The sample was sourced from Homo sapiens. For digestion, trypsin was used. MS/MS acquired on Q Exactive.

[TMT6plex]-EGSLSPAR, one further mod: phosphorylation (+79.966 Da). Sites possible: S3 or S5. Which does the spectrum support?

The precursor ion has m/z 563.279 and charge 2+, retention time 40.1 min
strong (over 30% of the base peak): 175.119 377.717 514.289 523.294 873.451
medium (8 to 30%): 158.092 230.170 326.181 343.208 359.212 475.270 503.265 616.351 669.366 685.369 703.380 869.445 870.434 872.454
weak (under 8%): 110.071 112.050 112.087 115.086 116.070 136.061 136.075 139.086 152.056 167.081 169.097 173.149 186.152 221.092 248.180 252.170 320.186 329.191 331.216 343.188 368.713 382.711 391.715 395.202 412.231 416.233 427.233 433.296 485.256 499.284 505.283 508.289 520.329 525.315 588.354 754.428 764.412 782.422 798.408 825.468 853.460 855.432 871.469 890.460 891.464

The modification is placed on S5, which gives [TMT6plex]-EGSLS[Phospho]PAR. Placement on S5 fits b3 at 503.265 and b4 at 616.351; placement on S3 does not.

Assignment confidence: 0.99
Identified fragments: 175.119: y1, 343.208: y3, 359.212: b1, 416.233: b2, 503.265: b3, 616.351: b4, 158.092: y1-17, 326.181: y3-17, 412.231: y4-98, 525.315: y5-98, 669.366: y7-98, 485.256: b3-18, 685.369: b5-98, 782.422: b6-98, 853.460: b7-98, 331.216: a1, 475.270: a3, 588.354: a4, 514.289: parent-98^2, 169.097: internal PA, 112.087: imm(R-17), 230.170: whole tag